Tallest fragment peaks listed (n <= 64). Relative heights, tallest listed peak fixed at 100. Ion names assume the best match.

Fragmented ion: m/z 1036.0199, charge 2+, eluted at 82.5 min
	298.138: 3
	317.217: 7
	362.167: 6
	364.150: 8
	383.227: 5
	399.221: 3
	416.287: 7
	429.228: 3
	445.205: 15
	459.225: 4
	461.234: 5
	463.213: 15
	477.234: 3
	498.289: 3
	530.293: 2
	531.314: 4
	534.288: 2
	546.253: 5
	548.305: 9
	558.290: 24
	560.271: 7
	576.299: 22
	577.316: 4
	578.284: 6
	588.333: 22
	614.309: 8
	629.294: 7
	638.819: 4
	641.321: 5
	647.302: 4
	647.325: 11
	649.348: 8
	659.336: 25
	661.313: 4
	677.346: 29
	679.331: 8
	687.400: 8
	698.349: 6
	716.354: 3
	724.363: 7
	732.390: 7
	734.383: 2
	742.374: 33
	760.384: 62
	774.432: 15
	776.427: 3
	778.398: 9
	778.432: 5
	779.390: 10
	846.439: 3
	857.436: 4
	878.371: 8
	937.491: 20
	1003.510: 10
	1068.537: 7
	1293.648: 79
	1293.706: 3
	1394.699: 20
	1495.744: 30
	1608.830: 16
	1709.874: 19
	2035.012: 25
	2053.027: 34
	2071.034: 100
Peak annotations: 317.217 -> y3 +GLK, 416.287 -> y4 +V, 531.314 -> y5 +D, 588.333 -> y6 +G, 687.400 -> y7 +V, 774.432 -> y8 +S, 937.491 -> y9 +Y, 1068.537 -> y10 +M, 1293.648 -> y12 +PQ, 647.325 -> y12²⁺, 1394.699 -> y13 +T, 1495.744 -> y14 +T, 1608.830 -> y15 +L, 1709.874 -> y16 +T, 362.167 -> b3 +FDV, 463.213 -> b4 +T, 576.299 -> b5 +L, 677.346 -> b6 +T, 778.398 -> b7 +T, 1003.510 -> b9 +PQ, 638.819 -> y12-NH3²⁺, 846.439 -> y16-H2O²⁺, 445.205 -> b4-H2O, 558.290 -> b5-H2O, 659.336 -> b6-H2O, 760.384 -> b7-H2O, 857.436 -> b8-H2O, 548.305 -> a5, 2071.034 -> precursor
Suggested sequence: FDVTLTTPQMYSVGDVGLK
Match probability: 0.99
Next best: none in contention
Theoretical neutral mass: 2070.0343 Da | Intensity explained: 70% | Bonds covered: 13 of 18 | Precursor neutral mass: 2070.025 Da | Order not fixed by the main ion series: F1-V3, P8-Q9, G17-K19

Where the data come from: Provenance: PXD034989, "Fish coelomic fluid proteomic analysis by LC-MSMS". The peptides come from proteins digested with trypsin. Instrument for these spectra: timsTOF Pro.